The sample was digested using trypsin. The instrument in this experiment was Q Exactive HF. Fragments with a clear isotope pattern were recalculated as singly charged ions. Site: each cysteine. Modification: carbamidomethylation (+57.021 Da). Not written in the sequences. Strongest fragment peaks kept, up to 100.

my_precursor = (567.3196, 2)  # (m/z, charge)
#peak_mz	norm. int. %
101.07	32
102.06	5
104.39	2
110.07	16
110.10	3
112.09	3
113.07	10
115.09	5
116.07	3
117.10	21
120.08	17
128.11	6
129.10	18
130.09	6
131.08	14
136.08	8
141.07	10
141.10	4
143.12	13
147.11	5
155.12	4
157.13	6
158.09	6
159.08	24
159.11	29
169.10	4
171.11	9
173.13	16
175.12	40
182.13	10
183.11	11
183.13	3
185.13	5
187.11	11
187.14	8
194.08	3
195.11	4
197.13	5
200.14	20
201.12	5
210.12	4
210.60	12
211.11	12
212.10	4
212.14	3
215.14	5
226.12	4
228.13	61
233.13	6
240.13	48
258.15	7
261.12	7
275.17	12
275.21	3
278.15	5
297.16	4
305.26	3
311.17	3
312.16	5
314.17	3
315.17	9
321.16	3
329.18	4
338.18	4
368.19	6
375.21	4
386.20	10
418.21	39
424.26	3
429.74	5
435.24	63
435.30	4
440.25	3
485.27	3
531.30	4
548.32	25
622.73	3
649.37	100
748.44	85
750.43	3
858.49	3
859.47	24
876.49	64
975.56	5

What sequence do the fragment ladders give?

For the precursor at m/z 567.3196 in charge state 2+, the neutral mass is 1132.625 Da.

y-ion ladder, read starting at the C-terminus, from H2O plus a proton (19.018):
y1 175.12: +156.10 = R
y2 338.18: +163.06 = Y
y3 435.24: +97.06 = P
y4 548.32: +113.08 = L/I
y5 649.37: +101.05 = T
y6 748.44: +99.07 = V
y7 876.49: +128.05 = Q
y8 975.56: +99.07 = V
Remainder from the last y ion to MH+: 158.07 = a gap consistent with A + S, or G + T

Reading from the N-terminal end, the b series starts at a proton (1.007):
b2 159.08: +158.07 = a gap consistent with A + S, or G + T
b3 258.15: +99.07 = V
b4 386.20: +128.05 = Q

That gives <gap 158.07>VQVTLPYR; these steps do not settle the rest. Mass does not tell L from I, so L stands for either.

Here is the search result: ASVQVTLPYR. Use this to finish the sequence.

AS weighs 158.069, for the gap of 158.07.
The peptide's calculated mass is 1132.624 Da.

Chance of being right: 0.99
What each peak is:
649.37: y5
748.44: y6
876.49: y7
435.24: y3
228.13: VQ internal
240.13: b3-H2O
175.12: y1
418.21: y3-NH3
101.07: immonium Q
159.11: SV-CO internal
548.32: y4
159.08: b2
859.47: y7-NH3
200.14: VQ-CO internal
173.13: VT-CO internal
131.08: a2
187.11: SV internal
183.11: VT-H2O internal
386.20: b4
141.07: b2-H2O
315.17: SVQ internal
136.08: immonium Y
187.14: TL-CO internal
258.15: b3
261.12: PY internal
158.09: y1-NH3
368.19: b4-H2O
233.13: PY-CO internal
215.14: TL internal
429.74: y7-H2O 2+
197.13: TL-H2O internal
975.56: y8
201.12: VT internal
329.18: QVT internal
169.10: SV-H2O internal
297.16: SVQ-H2O internal
338.18: y2
531.30: y4-NH3
321.16: y2-NH3
311.17: QVT-H2O internal
858.49: y7-H2O
112.09: immonium R-NH3